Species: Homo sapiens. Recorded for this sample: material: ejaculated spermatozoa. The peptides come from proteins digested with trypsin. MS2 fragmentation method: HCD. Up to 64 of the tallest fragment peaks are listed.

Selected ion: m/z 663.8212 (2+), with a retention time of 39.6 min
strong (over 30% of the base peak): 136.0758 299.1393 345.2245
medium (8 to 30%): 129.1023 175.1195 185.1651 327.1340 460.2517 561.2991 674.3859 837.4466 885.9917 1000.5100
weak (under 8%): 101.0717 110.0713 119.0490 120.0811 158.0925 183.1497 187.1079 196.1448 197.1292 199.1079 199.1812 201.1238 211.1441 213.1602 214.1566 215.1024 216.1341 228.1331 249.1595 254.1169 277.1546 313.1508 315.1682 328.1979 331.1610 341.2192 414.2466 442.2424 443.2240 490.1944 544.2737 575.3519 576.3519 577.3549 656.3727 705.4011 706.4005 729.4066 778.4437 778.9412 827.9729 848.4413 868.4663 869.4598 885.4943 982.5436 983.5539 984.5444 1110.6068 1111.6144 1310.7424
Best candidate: YYYYLTN[Deamidated]GIR
Match confidence: very high, 99%
Competing matches: nothing close
PTMs: deamidation on N7
Precursor mass error: -1.0 ppm
Backbone bonds with an ion: 7 of 9
From protein: Dynein axonemal heavy chain 3 (DNAH3, Q8TD57)
Measured neutral mass: 1325.628 Da
Peak assignments: y1 175.1195, y3 345.2245, y4 460.2517, y5 561.2991, y6 674.3859, y7 837.4466, y8 1000.5100, b2 327.1340, b3 490.1944, y1-NH3 158.0925, y3-NH3 328.1979, y4-H2O 442.2424, y4-NH3 443.2240, y5-NH3 544.2737, y6-H2O 656.3727, a2 299.1393, internal YL-CO 249.1595, internal YL 277.1546, immonium Y 136.0758